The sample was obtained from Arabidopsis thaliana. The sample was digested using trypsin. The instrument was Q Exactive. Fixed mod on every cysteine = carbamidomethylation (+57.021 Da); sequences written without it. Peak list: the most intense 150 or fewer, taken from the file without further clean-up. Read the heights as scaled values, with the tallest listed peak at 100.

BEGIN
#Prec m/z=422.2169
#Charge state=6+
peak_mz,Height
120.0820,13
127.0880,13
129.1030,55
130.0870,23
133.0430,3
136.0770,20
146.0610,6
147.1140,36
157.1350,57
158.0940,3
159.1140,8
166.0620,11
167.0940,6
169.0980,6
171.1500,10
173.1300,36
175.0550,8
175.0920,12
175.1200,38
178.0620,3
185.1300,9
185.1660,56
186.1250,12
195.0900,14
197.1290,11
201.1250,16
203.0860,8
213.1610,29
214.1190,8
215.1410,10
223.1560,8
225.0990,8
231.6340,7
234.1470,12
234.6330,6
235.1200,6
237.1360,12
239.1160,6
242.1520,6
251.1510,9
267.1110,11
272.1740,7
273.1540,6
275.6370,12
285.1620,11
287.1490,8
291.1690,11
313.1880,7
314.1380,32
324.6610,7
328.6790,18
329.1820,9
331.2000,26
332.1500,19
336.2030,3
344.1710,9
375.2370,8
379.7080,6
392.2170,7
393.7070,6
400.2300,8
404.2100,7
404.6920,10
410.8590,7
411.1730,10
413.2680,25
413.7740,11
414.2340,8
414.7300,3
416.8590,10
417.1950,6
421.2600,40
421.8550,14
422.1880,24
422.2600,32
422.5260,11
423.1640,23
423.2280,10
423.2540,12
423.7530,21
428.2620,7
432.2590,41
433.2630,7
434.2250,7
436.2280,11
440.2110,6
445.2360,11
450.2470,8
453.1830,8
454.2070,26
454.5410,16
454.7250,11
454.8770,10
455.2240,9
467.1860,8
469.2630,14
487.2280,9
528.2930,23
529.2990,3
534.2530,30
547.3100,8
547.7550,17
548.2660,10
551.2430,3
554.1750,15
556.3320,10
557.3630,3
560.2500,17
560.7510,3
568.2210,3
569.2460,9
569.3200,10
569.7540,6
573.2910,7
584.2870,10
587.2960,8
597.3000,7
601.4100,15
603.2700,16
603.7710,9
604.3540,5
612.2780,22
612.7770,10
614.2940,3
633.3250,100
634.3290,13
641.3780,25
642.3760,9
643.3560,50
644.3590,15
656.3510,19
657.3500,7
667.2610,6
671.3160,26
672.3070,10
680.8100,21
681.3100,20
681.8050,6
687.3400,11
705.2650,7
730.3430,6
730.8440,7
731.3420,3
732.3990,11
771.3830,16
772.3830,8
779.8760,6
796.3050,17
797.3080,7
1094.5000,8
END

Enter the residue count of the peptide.
It contains 23 residues.

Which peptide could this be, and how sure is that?
* AIGHHIQNVVVHEGEHDSHGSIR, near certain, 99%

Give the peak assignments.
157.1350,a2
158.0940,y1-NH3
175.1200,y1
185.1300,b2
242.1520,b3
285.1620,y5^2+
313.1880,int. NVV
328.6790,y6^2+
329.1820,y6^2+ iso1
332.1500,int. GHH
336.2030,int. VVH
375.2370,y3
432.2590,y4
433.2630,y4 iso1
436.2280,b8^2+
445.2360,int. IGHH
454.2070,y12^3+
454.5410,y12^3+ iso1
454.7250,y8^2+
454.8770,y12^3+ iso2
455.2240,y8^2+ iso1
487.2280,y13^3+
547.7550,y10^2+
569.3200,y5
603.2700,y11-H2O^2+
603.7710,y11-H2O^2+ iso1
612.2780,y11^2+
612.7770,y11^2+ iso1
656.3510,y6
657.3500,y6 iso1
680.8100,y12^2+
681.3100,y12^2+ iso1
730.3430,y13^2+
730.8440,y13^2+ iso1
731.3420,y13^2+ iso2
771.3830,y7
772.3830,y7 iso1
779.8760,y14^2+
1094.5000,y10

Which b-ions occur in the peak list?
b2, b3 and b8.